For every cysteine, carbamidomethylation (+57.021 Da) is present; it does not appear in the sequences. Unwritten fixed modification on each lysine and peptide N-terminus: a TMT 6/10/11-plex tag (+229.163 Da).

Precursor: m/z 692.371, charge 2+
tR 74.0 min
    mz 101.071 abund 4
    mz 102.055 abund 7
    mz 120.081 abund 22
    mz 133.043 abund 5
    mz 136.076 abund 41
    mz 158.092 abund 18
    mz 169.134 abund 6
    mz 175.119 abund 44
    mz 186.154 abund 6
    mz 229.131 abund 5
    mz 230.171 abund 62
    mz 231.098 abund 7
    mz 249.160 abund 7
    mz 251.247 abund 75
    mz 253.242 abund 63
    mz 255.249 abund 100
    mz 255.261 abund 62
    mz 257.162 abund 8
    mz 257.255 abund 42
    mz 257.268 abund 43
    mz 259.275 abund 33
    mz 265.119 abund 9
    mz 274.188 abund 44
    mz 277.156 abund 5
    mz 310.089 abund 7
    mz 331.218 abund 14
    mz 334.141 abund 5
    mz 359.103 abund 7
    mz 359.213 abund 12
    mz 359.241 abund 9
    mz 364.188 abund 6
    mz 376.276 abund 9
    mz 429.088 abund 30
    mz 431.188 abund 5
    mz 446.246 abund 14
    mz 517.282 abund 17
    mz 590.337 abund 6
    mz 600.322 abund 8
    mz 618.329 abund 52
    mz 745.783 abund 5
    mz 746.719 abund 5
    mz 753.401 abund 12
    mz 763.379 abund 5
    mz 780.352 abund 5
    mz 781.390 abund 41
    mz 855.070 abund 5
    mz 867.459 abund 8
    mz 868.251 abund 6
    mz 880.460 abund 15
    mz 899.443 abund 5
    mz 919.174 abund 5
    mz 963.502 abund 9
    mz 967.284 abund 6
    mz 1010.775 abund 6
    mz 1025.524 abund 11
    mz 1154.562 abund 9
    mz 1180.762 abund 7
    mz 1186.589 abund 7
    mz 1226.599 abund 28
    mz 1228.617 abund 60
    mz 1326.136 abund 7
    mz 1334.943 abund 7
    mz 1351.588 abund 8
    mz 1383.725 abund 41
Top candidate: ESATYVTEVR (0.99)
Matched intensity: 40%; Observed mass: 1382.727 Da; Order taken from the database: T7-E8
Fragment ions:
  102.055 immonium E
  136.076 immonium Y
  158.092 y1-NH3+
  175.119 y1+
  230.171 tag ion
  257.162 y2-NH3+
  274.188 y2+
  331.218 a1+
  359.213 b1+
  364.188 int(TYV)
  446.246 b2+
  517.282 b3+
  590.337 a4+
  600.322 b4-H2O+
  618.329 b4+
  753.401 a5+
  763.379 b5-H2O+
  781.390 b5+
  867.459 y7+
  880.460 b6+
  963.502 b7-H2O+
  1025.524 y9+
  1383.725 p+

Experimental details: The biological source of the sample is Cyprinodon variegatus. Sample conditions: run type: fraction series; material: liver; sex: male; TMT mix: 5 ethinyl estradiol 100 ng/L pools and 5 solvent control (DMSO) pools; time: 7 days exposure. Protein digestion was performed with trypsin. Data acquired on LTQ Orbitrap Elite.